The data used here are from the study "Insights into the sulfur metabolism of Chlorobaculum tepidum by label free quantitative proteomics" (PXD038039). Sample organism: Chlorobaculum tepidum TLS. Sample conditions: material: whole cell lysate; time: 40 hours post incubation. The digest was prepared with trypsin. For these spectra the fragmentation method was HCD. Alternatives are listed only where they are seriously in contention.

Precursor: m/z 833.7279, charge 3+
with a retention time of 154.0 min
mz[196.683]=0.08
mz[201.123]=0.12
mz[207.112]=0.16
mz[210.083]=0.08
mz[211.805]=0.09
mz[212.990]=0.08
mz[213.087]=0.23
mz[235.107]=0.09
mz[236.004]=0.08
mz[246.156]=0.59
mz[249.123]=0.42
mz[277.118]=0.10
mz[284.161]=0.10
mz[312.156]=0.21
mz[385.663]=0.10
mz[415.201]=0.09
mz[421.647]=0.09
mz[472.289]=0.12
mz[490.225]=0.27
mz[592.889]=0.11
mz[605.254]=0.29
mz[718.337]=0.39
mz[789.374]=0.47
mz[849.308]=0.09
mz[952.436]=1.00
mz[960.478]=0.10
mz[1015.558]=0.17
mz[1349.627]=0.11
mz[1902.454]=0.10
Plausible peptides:
1) EFPDVKLEDFGNGVYALDEDAR [probable]
Mods: none
Chemical formula: C111H163N27O39
Mass error: +0.7 ppm
Source protein: L-cysteine S-thiosulfotransferase subunit SoxA (soxA, Q8KDM7)
Location: 49-70
Protein's organism: Chlorobaculum tepidum
Fragment matches:
mz[196.683]=0.08 = ?
mz[201.123]=0.12 = ?
mz[207.112]=0.16 = int(YA-CO)
mz[210.083]=0.08 = ?
mz[211.805]=0.09 = ?
mz[212.990]=0.08 = ?
mz[213.087]=0.23 = int(PD)
mz[235.107]=0.09 = int(YA)
mz[236.004]=0.08 = ?
mz[246.156]=0.59 = y2
mz[249.123]=0.42 = a2
mz[277.118]=0.10 = b2
mz[284.161]=0.10 = ?
mz[312.156]=0.21 = int(PDV)
mz[385.663]=0.10 = ?
mz[415.201]=0.09 = ?
mz[421.647]=0.09 = ?
mz[472.289]=0.12 = ?
mz[490.225]=0.27 = y4
mz[592.889]=0.11 = ?
mz[605.254]=0.29 = y5
mz[718.337]=0.39 = y6
mz[789.374]=0.47 = y7
mz[849.308]=0.09 = ?
mz[952.436]=1.00 = y8
mz[960.478]=0.10 = ?
mz[1015.558]=0.17 = ?
mz[1349.627]=0.11 = ?
mz[1902.454]=0.10 = ?